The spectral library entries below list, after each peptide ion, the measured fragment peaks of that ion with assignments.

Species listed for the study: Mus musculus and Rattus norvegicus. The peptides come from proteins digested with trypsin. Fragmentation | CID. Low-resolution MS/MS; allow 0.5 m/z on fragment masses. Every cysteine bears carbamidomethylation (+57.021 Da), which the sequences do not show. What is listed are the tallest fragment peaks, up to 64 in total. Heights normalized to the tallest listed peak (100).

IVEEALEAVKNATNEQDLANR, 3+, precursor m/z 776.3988
#1 1058.23 = 100% <y19++>
#2 1049.31 = 54%
#3 837.19 = 40% <y15++>
#4 893.68 = 38% <y16++>
#5 687.53 = 36% <y12++>
#6 716.33 = 35% <y6>
#7 954.52 = 33% <b9>
#8 736.99 = 32% <y13++>
#9 588.34 = 28% <y5>
#10 679.13 = 25%
#11 806.54 = 24% <b15++>
#12 993.75 = 24% <y18++>
#13 959.45 = 23% <y8>
#14 984.80 = 22% <b18++ or y18-H2O++>
#15 845.45 = 19% <y7>
#16 1091.30 = 18%
#17 928.83 = 17%
#18 1050.04 = 17%
#19 1040.68 = 16%
#20 855.47 = 16% <b8>
#21 473.38 = 16% <y4>
#22 741.58 = 15%
#23 634.52 = 14% <b12++>
#24 884.86 = 14%
#25 828.54 = 13%
#26 985.66 = 13%
#27 960.46 = 13% <y8 13C>
#28 977.55 = 13%
#29 927.75 = 13%
#30 929.56 = 13%
#31 1060.59 = 13% <y9>
#32 360.18 = 13% <y3>
#33 749.83 = 12%
#34 920.33 = 12%
#35 827.66 = 12%
#36 856.55 = 12%
#37 598.92 = 11% <b11++>
#38 727.53 = 11%
#39 846.50 = 11% <y7 13C>
#40 862.28 = 11%
#41 1020.44 = 11%
#42 885.72 = 11%
#43 655.48 = 11% <b6>
#44 921.28 = 10%
#45 975.83 = 10%
#46 676.06 = 9% <b13-H2O++>
#47 619.41 = 9%
#48 685.21 = 9%
#49 542.24 = 9% <b5 or b10++>
#50 870.38 = 9% <b16++>
#51 738.32 = 9%
#52 728.61 = 9%
#53 883.68 = 9%
#54 1082.48 = 8%
#55 688.49 = 8%
#56 610.39 = 8%
#57 667.19 = 8%
#58 671.20 = 8%
#59 742.37 = 8%
#60 1107.97 = 8% <y20++>
#61 955.55 = 8% <b9 13C>
#62 919.42 = 8%
#63 662.17 = 8%
#64 876.18 = 8%
Probability: 0.99

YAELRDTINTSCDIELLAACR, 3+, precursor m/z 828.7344
#1 891.50 = 100% <b15++>
#2 970.64 = 97%
#3 477.21 = 67% <y4 or b4>
#4 590.34 = 65% <y5>
#5 921.02 = 62%
#6 703.47 = 59% <y6>
#7 1141.76 = 58%
#8 1004.76 = 55% <y17++ or b17++>
#9 994.41 = 43%
#10 939.07 = 40% <b16-H2O++>
#11 529.36 = 40%
#12 995.68 = 39% <b17-H2O++ or y17-H2O++>
#13 1141.10 = 38%
#14 406.18 = 38% <y3>
#15 1040.39 = 36% <b18++>
#16 1031.32 = 36%
#17 778.40 = 30%
#18 1076.09 = 28%
#19 763.44 = 24%
#20 1050.93 = 23%
#21 1095.81 = 22%
#22 849.60 = 22%
#23 948.53 = 21%
#24 925.50 = 21%
#25 1036.96 = 21%
#26 947.93 = 21% <b16++>
#27 945.65 = 20% <y8>
#28 796.55 = 20%
#29 962.64 = 20%
#30 951.67 = 19%
#31 1060.69 = 19% <y9>
#32 929.64 = 19%
#33 936.17 = 18%
#34 810.73 = 18%
#35 986.57 = 18%
#36 961.80 = 18%
#37 983.27 = 18%
#38 628.34 = 17%
#39 883.19 = 17%
#40 871.56 = 17%
#41 1019.95 = 16%
#42 882.36 = 16% <b15-H2O++>
#43 931.46 = 15%
#44 748.60 = 15%
#45 786.71 = 15%
#46 923.13 = 15%
#47 770.28 = 15% <b13++>
#48 1177.67 = 15% <b10>
#49 566.34 = 14%
#50 792.61 = 14%
#51 761.20 = 13%
#52 1077.06 = 13%
#53 1008.72 = 13%
#54 1067.54 = 13%
#55 728.59 = 13%
#56 752.54 = 13%
#57 726.35 = 13%
#58 1077.68 = 13%
#59 771.18 = 12%
#60 916.37 = 12%
#61 746.67 = 12%
#62 832.56 = 12% <y7>
#63 968.39 = 12%
#64 762.12 = 11%
Probability: 0.99